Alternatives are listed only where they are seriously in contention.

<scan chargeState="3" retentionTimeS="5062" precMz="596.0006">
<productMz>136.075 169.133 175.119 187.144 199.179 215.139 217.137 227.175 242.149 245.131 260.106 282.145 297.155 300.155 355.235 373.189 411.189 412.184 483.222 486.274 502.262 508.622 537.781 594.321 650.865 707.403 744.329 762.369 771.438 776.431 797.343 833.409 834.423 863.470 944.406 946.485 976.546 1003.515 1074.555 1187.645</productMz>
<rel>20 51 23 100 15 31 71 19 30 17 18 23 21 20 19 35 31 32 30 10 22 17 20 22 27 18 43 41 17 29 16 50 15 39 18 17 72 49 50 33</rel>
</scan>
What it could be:
1. IMQLILAGLASEEGGKR [confident, 99%]
Mods: none
Molecular formula: C77H136N22O24S
Theoretical neutral mass: 1784.9819 Da
Mass error: -1.1 ppm
Bond coverage: 10 of 16
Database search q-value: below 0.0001
From protein: Transcriptional regulator, TetR family (Pden_4630, A1BAZ9)
Location: 188-204
Organism: Paracoccus denitrificans
Residues whose order the peaks leave open: I1-M2, S11-K16
Labelled peaks: a_2 217.137, y_8 833.409, y_11 1074.555, y_10 1003.515, y_7 762.369, b_3 373.189, y_12 1187.645, internal QL 242.149, y_13^2 650.865, y_1 175.119, y_12^2 594.321, y_10^2 502.262, y_11^2 537.781, internal QLI 355.235, internal LI 227.175, internal MQ 260.106, y_14^2 707.403, y_15^2 771.438, b_2 245.131, y_9 946.485, internal LI-CO 199.179, b_4 486.274

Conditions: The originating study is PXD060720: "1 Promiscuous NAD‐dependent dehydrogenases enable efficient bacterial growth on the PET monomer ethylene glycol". Sample source (organism): Paracoccus denitrificans SD1. Sample details: material: cells. Protease for the digest: trypsin. Measured on Orbitrap Exploris 480 (HCD).